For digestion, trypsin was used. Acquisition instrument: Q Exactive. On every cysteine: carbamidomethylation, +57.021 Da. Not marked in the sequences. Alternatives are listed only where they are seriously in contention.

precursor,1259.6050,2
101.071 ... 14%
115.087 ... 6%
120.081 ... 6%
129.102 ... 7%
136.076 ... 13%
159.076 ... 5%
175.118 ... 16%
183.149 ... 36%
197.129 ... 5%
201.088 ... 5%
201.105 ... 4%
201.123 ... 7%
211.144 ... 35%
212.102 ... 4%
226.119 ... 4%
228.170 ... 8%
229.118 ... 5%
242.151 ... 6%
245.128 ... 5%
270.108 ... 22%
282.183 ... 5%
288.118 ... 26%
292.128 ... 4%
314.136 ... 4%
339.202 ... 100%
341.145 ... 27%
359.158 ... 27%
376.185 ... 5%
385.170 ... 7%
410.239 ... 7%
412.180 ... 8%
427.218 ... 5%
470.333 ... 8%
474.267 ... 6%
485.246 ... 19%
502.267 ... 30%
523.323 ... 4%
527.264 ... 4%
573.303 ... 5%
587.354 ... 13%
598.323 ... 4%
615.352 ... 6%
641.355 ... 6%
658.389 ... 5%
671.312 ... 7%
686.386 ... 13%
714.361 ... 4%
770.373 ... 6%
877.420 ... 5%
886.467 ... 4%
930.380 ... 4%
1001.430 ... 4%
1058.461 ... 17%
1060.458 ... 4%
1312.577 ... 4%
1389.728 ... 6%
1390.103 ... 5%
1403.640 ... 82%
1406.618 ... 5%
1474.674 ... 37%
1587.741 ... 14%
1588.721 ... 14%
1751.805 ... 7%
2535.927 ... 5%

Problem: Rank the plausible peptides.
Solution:
* ASEAAPLQYLAPFTGACVGEYFR (0.99)

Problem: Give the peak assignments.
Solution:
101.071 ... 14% [imm. Q]
115.087 ... 6% [?]
120.081 ... 6% [imm. F]
129.102 ... 7% [?]
136.076 ... 13% [imm. Y]
159.076 ... 5% [b2]
175.118 ... 16% [y1]
183.149 ... 36% [int. PL-CO]
197.129 ... 5% [?]
201.088 ... 5% [int. EA]
201.105 ... 4% [?]
201.123 ... 7% [?]
211.144 ... 35% [int. PL]
212.102 ... 4% [?]
226.119 ... 4% [?]
228.170 ... 8% [?]
229.118 ... 5% [?]
242.151 ... 6% [int. LQ]
245.128 ... 5% [int. PF]
270.108 ... 22% [b3-H2O]
282.183 ... 5% [?]
288.118 ... 26% [b3]
292.128 ... 4% [int. QY]
314.136 ... 4% [?]
339.202 ... 100% [int. PLQ]
341.145 ... 27% [b4-H2O]
359.158 ... 27% [b4]
376.185 ... 5% [?]
385.170 ... 7% [?]
410.239 ... 7% [int. APLQ]
412.180 ... 8% [b5-H2O]
427.218 ... 5% [?]
470.333 ... 8% [?]
474.267 ... 6% [?]
485.246 ... 19% [y3]
502.267 ... 30% [int. PLQY]
523.323 ... 4% [?]
527.264 ... 4% [?]
573.303 ... 5% [?]
587.354 ... 13% [?]
598.323 ... 4% [?]
615.352 ... 6% [int. PLQYL]
641.355 ... 6% [?]
658.389 ... 5% [?]
671.312 ... 7% [y5]
686.386 ... 13% [int. PLQYLA]
714.361 ... 4% [?]
770.373 ... 6% [y6]
877.420 ... 5% [?]
886.467 ... 4% [?]
930.380 ... 4% [?]
1001.430 ... 4% [?]
1058.461 ... 17% [y9]
1060.458 ... 4% [?]
1312.577 ... 4% [?]
1389.728 ... 6% [?]
1390.103 ... 5% [?]
1403.640 ... 82% [y12]
1406.618 ... 5% [?]
1474.674 ... 37% [y13]
1587.741 ... 14% [y14]
1588.721 ... 14% [?]
1751.805 ... 7% [?]
2535.927 ... 5% [?]

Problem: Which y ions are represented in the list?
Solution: y1, y3, y5, y6, y9, y12, y13 and y14.

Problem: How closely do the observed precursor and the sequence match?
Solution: Error -1.7 ppm vs. calculated m/z 1259.6072.

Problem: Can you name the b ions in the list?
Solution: b2, b3 and b4.

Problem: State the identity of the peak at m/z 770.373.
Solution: m/z 770.373 represents y6, namely the last 6 residues (VGEYFR), charge 1+.